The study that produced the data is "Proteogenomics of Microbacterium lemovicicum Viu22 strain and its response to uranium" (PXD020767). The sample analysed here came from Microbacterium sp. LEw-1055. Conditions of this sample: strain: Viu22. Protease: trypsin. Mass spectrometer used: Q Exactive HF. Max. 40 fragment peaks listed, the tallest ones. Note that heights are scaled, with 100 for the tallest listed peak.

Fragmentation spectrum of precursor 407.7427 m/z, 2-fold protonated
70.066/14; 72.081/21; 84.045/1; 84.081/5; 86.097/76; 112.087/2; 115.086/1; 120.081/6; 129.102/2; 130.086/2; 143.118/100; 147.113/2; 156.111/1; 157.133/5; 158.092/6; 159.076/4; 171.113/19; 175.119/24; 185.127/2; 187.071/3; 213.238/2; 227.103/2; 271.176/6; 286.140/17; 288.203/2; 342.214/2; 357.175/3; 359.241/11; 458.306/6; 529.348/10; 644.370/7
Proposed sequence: GLDAVALR
Conf.: very strong, 99%
Modified residues: none
Theoretical neutral mass: 813.4709 Da
Bonds covered: 6 of 7
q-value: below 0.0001
Neutral mass: 813.471 Da
Residues whose order the peaks leave open: G1-L2
Fragment ions:
a2 143.118
imm L/I 86.097
y1 175.119
imm V 72.081
b2 171.113
b3 286.140
y3 359.241
y5 529.348
y6 644.370
y4 458.306
y1-NH3 158.092
y2-NH3 271.176
int AL-CO 157.133
int DA-CO 159.076
int DA 187.071
b4 357.175
int AL 185.127
imm R-NH3 112.087
y2 288.203
y3-NH3 342.214